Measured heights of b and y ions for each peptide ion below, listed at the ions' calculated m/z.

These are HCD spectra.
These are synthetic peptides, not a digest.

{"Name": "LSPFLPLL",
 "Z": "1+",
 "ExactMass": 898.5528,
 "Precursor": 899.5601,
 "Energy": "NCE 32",
 "peaks": [[201.1234,0.040,"b(2)"],[245.1860,0.140,"y(2)"],[298.1761,0.060,"b(3)"],[342.2387,1.000,"y(3)"],[445.2445,0.580,"b(4)"],[455.3228,0.160,"y(4)"],[558.3286,0.290,"b(5)"],[655.3813,0.050,"b(6)"],[699.4440,0.090,"y(6)"],[768.4655,0.020,"b(7)"],[786.4760,0.020,"y(7)"]]}

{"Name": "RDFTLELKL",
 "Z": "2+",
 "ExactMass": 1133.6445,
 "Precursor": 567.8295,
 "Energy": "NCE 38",
 "peaks": [[132.1019,0.030,"y(1)"],[260.1969,0.180,"y(2)"],[272.1353,0.040,"b(2)"],[373.2809,0.020,"y(3)"],[419.2037,0.020,"b(3)"],[520.2514,0.100,"b(4)"],[633.3355,0.220,"b(5)"],[762.3781,1.000,"b(6)"],[875.4622,0.180,"b(7)"],[1003.5571,0.020,"b(8)"]]}

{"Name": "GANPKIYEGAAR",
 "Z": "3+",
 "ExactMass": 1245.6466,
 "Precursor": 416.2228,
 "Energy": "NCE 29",
 "peaks": [[129.0659,0.210,"b(2)"],[159.1002,0.020,"y(3)(2+)"],[175.1190,0.220,"y(1)"],[187.6110,0.030,"y(4)(2+)"],[246.1561,0.170,"y(2)"],[317.1932,0.100,"y(3)"],[333.6639,0.030,"y(6)(2+)"],[374.2146,1.000,"y(4)"],[468.2565,0.080,"b(5)"],[502.7798,0.050,"y(9)(2+)"],[503.2572,0.660,"y(5)"],[559.8013,0.620,"y(10)(2+)"],[581.3406,0.110,"b(6)"],[666.3206,0.410,"y(6)"],[744.4039,0.020,"b(7)"],[779.4046,0.240,"y(7)"]]}

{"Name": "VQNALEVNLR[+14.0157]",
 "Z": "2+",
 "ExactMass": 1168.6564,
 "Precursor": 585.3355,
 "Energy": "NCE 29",
 "peaks": [[189.1346,0.040,"y(1)"],[228.1343,0.320,"b(2)"],[342.1772,0.120,"b(3)"],[413.2143,0.080,"b(4)"],[416.2616,0.080,"y(3)"],[515.3300,0.170,"y(4)"],[644.3726,0.360,"y(5)"],[757.4567,0.370,"y(6)"],[828.4938,0.220,"y(7)"],[942.5367,1.000,"y(8)"],[1070.5953,0.010,"y(9)"]]}

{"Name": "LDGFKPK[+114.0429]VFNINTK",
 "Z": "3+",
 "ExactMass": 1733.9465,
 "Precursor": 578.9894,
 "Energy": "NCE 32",
 "peaks": [[147.1128,0.110,"y(1)"],[229.1183,0.340,"b(2)"],[248.1605,0.200,"y(2)"],[286.1397,0.070,"b(3)"],[362.2034,0.260,"y(3)"],[368.7030,0.020,"y(6)(2+)"],[433.2082,0.020,"b(4)"],[475.2875,0.110,"y(4)"],[573.8190,0.010,"b(9)(2+)"],[587.8326,0.580,"y(9)(2+)"],[589.3304,0.210,"y(5)"],[630.8404,0.030,"b(10)(2+)"],[651.8801,0.440,"y(10)(2+)"],[725.4142,0.090,"y(11)(2+)"],[736.3988,0.370,"y(6)"],[753.9250,0.850,"y(12)(2+)"],[794.9277,0.020,"b(13)(2+)"],[811.4385,1.000,"y(13)(2+)"],[835.4672,0.160,"y(7)"],[999.5622,0.010,"b(8)"],[1077.6051,0.050,"y(8)"],[1146.6306,0.030,"b(9)"],[1174.6578,0.810,"y(9)"],[1260.6736,0.070,"b(10)"],[1302.7528,0.010,"y(10)"]]}

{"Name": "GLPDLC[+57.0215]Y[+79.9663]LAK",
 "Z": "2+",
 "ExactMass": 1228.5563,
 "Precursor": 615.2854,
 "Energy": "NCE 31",
 "peaks": [[147.1128,0.080,"y(1)"],[171.1128,0.040,"b(2)"],[218.1499,0.030,"y(2)"],[331.2340,0.020,"y(3)"],[530.2327,1.000,"y(8)(2+)"],[574.2637,0.040,"y(4)"],[734.2943,0.110,"y(5)"],[847.3784,0.170,"y(6)"],[962.4053,0.180,"y(7)"],[1059.4580,0.190,"y(8)"]]}

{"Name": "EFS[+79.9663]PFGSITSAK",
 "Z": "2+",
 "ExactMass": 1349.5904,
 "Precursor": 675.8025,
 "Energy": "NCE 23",
 "peaks": [[147.1128,0.210,"y(1)"],[218.1499,0.110,"y(2)"],[277.1183,0.230,"b(2)"],[305.1819,0.310,"y(3)"],[406.2296,0.470,"y(4)"],[444.1166,0.320,"b(3)"],[454.2478,0.470,"y(9)(2+)"],[519.3137,0.260,"y(5)"],[537.7470,0.220,"y(10)(2+)"],[606.3457,0.290,"y(6)"],[663.3672,1.000,"y(7)"],[810.4356,0.260,"y(8)"],[907.4883,0.890,"y(9)"],[1074.4867,0.260,"y(10)"]]}

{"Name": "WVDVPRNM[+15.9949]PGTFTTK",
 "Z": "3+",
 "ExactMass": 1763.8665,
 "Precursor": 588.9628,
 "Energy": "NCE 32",
 "peaks": [[147.1128,0.160,"y(1)"],[248.1605,0.200,"y(2)"],[286.1550,0.130,"b(2)"],[349.2082,0.130,"y(3)"],[376.2029,0.010,"y(7)(2+)"],[401.1819,0.070,"b(3)"],[496.2766,0.070,"y(4)"],[584.7926,0.030,"y(10)(2+)"],[597.3243,0.010,"y(5)"],[633.3190,0.560,"y(11)(2+)"],[654.3457,0.030,"y(6)"],[682.8532,0.380,"y(12)(2+)"],[740.3666,1.000,"y(13)(2+)"],[751.3985,0.170,"y(7)"],[789.9009,0.400,"y(14)(2+)"],[1168.5568,0.040,"b(10)"],[1265.6307,0.020,"y(11)"]]}

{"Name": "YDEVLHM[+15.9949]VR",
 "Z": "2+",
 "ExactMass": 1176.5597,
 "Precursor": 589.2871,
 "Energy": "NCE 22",
 "peaks": [[175.1190,0.180,"y(1)"],[274.1874,0.160,"y(2)"],[279.0975,0.340,"b(2)"],[408.1401,0.630,"b(3)"],[421.2228,0.320,"y(3)"],[450.2420,0.770,"y(7)(2+)"],[507.2086,0.460,"b(4)"],[507.7555,0.280,"y(8)(2+)"],[558.2817,1.000,"y(4)"],[620.2926,0.190,"b(5)"],[671.3657,0.940,"y(5)"],[757.3515,0.200,"b(6)"],[770.4341,0.300,"y(6)"],[899.4767,0.250,"y(7)"],[904.3869,0.100,"b(7)"],[1003.4553,0.100,"b(8)"],[1014.5037,0.110,"y(8)"]]}

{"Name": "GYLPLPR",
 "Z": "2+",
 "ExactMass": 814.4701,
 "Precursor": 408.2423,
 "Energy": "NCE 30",
 "peaks": [[175.1190,0.050,"y(1)"],[221.0921,0.240,"b(2)"],[241.6579,0.180,"y(4)(2+)"],[272.1717,0.150,"y(2)"],[298.2000,0.010,"y(5)(2+)"],[385.2558,0.050,"y(3)"],[482.3085,1.000,"y(4)"],[595.3926,0.130,"y(5)"]]}

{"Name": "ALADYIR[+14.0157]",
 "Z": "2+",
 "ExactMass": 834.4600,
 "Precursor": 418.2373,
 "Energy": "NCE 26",
 "peaks": [[185.1284,0.300,"b(2)"],[189.1346,0.050,"y(1)"],[256.1656,0.020,"b(3)"],[302.2187,0.020,"y(2)"],[382.7187,0.020,"y(6)(2+)"],[465.2820,0.180,"y(3)"],[580.3090,0.240,"y(4)"],[651.3461,1.000,"y(5)"],[764.4301,0.020,"y(6)"]]}

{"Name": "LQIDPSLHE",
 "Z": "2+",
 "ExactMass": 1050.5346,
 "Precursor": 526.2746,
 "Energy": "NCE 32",
 "peaks": [[148.0604,0.040,"y(1)"],[242.1499,0.660,"b(2)"],[285.1194,0.490,"y(2)"],[291.6477,0.070,"y(5)(2+)"],[355.2340,0.030,"b(3)"],[398.2034,0.080,"y(3)"],[485.2354,0.060,"y(4)"],[582.2882,1.000,"y(5)"],[697.3151,0.230,"y(6)"],[810.3992,0.440,"y(7)"],[938.4578,0.030,"y(8)"]]}